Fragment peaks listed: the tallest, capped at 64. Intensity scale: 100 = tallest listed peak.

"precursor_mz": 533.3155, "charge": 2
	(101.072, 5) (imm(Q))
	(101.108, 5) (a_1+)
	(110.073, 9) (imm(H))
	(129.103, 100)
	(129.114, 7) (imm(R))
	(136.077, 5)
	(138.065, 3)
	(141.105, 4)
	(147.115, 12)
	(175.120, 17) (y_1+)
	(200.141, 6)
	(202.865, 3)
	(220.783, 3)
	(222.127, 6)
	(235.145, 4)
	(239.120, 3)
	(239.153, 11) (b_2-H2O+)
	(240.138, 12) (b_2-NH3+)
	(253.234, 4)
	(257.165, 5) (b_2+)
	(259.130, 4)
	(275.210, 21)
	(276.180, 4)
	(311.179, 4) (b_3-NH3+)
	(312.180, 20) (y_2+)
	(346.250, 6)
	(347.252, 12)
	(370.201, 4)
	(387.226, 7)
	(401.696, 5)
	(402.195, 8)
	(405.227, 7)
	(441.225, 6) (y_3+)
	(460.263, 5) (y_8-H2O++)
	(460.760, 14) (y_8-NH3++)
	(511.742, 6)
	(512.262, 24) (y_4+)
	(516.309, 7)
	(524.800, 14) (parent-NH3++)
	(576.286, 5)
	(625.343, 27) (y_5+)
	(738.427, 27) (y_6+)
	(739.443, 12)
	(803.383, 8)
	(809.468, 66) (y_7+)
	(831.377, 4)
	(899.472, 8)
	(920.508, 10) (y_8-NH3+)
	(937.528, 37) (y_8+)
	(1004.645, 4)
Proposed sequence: KQALIAEHR (confidence 99%)
PTMs: none
Molecular formula: C46H80N16O13
Precursor mass error: +6.9 ppm
Intensity explained: 53%
Backbone bonds with an ion: 8 of 8
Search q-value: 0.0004

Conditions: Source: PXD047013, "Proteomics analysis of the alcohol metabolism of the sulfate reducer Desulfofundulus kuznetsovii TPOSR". Sample from Desulfofundulus sp. TPOSR. Sample conditions: strain: TPOSR (DSM 110707); genome: GCF_011393055.1; material: cells; treatment: methanol (20 mM) as electron donor; time: mid-exponential phase. The sample was digested using trypsin. Precursors were fragmented using HCD; instrument: Orbitrap Exploris 480.